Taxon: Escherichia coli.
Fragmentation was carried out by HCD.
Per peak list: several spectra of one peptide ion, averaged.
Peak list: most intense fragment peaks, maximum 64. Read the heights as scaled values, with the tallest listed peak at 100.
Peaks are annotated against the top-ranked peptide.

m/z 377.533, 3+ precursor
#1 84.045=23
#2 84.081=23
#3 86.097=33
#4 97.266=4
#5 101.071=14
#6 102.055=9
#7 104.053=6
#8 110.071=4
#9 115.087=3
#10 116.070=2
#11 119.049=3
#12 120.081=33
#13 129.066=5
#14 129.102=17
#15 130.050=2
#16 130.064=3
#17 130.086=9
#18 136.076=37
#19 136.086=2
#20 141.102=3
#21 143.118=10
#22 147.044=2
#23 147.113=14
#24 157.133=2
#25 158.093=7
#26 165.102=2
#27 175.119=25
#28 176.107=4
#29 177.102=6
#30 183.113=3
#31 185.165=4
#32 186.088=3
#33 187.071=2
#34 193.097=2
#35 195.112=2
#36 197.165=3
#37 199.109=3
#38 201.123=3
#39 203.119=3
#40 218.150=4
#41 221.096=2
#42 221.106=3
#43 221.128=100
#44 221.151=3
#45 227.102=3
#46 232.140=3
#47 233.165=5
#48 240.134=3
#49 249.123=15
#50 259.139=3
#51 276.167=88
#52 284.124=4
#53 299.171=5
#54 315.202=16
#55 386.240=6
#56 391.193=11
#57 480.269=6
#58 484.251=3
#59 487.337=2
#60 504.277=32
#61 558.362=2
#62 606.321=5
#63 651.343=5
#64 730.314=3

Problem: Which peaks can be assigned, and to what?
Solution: {"147.113": "y1", "218.150": "y2", "315.202": "y3", "386.240": "y4", "606.321": "y6", "186.088": "b2", "299.171": "b3", "129.102": "y1-H2O", "130.086": "y1-NH3", "201.123": "y2-NH3", "158.093": "a2", "240.134": "APA internal", "284.124": "PEG internal", "84.045": "immonium E-H2O", "84.081": "immonium K-NH3", "86.097": "immonium L/I", "102.055": "immonium E", "136.076": "immonium Y"}

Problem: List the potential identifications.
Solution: NALPEGYAPAK
Est. probability: 99%